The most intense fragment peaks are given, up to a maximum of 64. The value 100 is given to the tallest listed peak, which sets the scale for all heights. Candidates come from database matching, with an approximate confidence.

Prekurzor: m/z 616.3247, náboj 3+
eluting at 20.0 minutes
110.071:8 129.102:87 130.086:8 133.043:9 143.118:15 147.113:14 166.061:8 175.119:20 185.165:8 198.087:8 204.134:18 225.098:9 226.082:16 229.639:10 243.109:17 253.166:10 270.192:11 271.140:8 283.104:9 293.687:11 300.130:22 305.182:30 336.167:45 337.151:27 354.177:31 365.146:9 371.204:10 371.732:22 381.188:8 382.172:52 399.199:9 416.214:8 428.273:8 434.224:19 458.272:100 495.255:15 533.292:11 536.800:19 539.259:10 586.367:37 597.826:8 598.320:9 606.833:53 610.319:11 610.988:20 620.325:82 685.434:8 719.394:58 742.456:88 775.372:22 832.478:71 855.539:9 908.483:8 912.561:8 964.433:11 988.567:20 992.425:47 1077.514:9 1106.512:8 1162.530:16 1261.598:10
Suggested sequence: IRFDQDC[Carbamidomethyl]GIGVKPVSR
Assignment confidence: 99%
Modified residues: carbamidomethylation on C7
Chemical formula: C79H131N25O24S
Precursor mass error: +0.2 ppm
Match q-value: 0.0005
Order taken from the database: I1-R2, F3-D6, P13-S15
Fragment ions:
| m/z | ion |
|---|---|
| 458.272 | y4 |
| 742.456 | y7 |
| 992.425 | b8 |
| 586.367 | y5 |
| 371.732 | y7^2 |
| 775.372 | b6 |
| 175.119 | y1 |
| 536.800 | y10^2 |
| 1162.530 | b10 |
| 270.192 | b2 |
| 964.433 | a8 |
| 293.687 | y5^2 |
| 610.319 | precursor-H2O^3 |
| 229.639 | y4^2 |
| 1261.598 | b11 |
| 253.166 | b2-NH3 |
| 855.539 | y8 |
| 133.043 | imm(C(cam)) |
| 428.273 | y8^2 |
| 685.434 | y6 |
| 912.561 | y9 |
Likely co-fragmented peptide: QNGVLVSVETGK, 2+, precursor 615.84. Ions: y1 147.113, y2 204.134, b2 243.109, b3 300.130, y3 305.182, b4 399.199, y4 434.224, y5 533.292, y6 620.325, y7 719.394, y8 832.478, y10 988.567

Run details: Sample details: material: biological traces on historical clothing; extract: SDS-PAGE single band, trypsin digest. The proteins were cleaved with trypsin. Note that the instrument was Orbitrap Astral.